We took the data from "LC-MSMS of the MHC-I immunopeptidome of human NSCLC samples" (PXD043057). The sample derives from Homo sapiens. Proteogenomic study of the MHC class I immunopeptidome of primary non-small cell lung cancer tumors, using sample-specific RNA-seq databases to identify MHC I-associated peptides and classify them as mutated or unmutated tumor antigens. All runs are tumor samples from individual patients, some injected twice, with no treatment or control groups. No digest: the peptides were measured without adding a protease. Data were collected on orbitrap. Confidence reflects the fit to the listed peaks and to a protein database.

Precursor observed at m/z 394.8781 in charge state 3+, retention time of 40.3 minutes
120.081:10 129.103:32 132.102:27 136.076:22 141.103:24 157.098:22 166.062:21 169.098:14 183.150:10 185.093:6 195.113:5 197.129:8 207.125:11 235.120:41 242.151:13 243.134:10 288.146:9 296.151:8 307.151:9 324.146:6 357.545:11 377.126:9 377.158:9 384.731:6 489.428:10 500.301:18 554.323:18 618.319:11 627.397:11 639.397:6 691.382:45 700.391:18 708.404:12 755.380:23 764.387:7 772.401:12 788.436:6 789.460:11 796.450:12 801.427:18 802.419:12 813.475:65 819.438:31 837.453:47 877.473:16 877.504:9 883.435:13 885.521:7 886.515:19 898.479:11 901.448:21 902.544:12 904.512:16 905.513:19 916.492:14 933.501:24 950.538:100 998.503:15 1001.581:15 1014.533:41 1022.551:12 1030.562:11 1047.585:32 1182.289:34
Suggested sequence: APHWRM[+15.9949]KQL
Estimated confidence: confident, 98%
Alternative assignments: nothing close
Mods: oxidation on M6
Elemental formula: C53H83N17O12S
Monoisotopic mass: 1181.6128 Da
Mass error: -0.3 ppm
Share of listed intensity explained: 31%
Bonds covered: 3 of 8
Species: Homo sapiens
Precursor neutral mass: 1181.612 Da
Order not fixed by the main ion series: A1-P2, W4-Q8
Ion assignments: 132.10 is y1+ +L, 877.47 is y6+, 1014.53 is y7+ +H, 169.10 is b2+ +AP, 242.15 is y2-H2O+, 243.13 is y2-NH3+, 627.40 is y5-CH4SO+, 813.48 is y6-CH4SO+, 950.54 is y7-CH4SO+, 1047.59 is y8-CH4SO+, 288.15 is b3-H2O+, 141.10 is a2+